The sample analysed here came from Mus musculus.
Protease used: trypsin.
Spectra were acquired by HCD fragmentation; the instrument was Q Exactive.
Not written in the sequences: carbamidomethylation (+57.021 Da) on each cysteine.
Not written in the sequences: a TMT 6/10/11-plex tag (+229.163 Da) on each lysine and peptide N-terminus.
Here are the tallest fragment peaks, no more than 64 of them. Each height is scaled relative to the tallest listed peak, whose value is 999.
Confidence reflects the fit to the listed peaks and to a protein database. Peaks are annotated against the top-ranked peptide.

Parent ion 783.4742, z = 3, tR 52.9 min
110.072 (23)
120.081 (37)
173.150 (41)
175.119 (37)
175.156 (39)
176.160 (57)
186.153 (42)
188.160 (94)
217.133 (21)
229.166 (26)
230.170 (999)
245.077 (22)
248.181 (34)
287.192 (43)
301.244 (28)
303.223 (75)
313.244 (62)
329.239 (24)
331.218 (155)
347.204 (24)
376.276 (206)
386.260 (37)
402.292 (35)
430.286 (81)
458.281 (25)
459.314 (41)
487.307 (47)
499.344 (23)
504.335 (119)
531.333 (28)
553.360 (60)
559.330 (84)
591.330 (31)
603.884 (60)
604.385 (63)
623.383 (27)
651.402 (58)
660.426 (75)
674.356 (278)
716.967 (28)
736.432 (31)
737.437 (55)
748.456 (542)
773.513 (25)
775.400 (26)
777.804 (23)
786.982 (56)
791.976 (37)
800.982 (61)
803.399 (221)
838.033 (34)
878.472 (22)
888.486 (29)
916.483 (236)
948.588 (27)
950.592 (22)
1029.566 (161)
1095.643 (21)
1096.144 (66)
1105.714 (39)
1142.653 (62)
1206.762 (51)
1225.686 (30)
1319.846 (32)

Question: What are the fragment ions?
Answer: y1 376.276, y2 504.335, y3 651.402, y4 748.456, y5 1105.714, y5^2 553.360, y6 1206.762, y6^2 603.884, y7 1319.846, y7^2 660.426, y8^2 716.967, y9^2 773.513, y10^2 838.033, b1 331.218, b2 430.286, b3 559.330, b4 674.356, b5 803.399, b6 916.483, b7 1029.566, b8 1142.653, b10^2 800.982, y2-17 487.307, b9-18 1225.686, b10-18^2 791.976, a1 303.223, a2 402.292, a3 531.333, a5 775.400, a6 888.486, p-17^3 777.804, ED internal 245.077, TK internal 459.314, imm F 120.081, cleaved tag 230.170, y6^2 iso1 604.385

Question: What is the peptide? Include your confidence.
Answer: TVEDELLLTKPFQK
P(correct): 99%
Other contenders: none in contention

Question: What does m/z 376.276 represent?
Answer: The signal at m/z 376.276 corresponds to y1, namely the last residue (K), charge 1+.

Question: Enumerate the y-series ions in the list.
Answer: y1, y2, y3, y4, y5, y6, y7, y8, y9 and y10.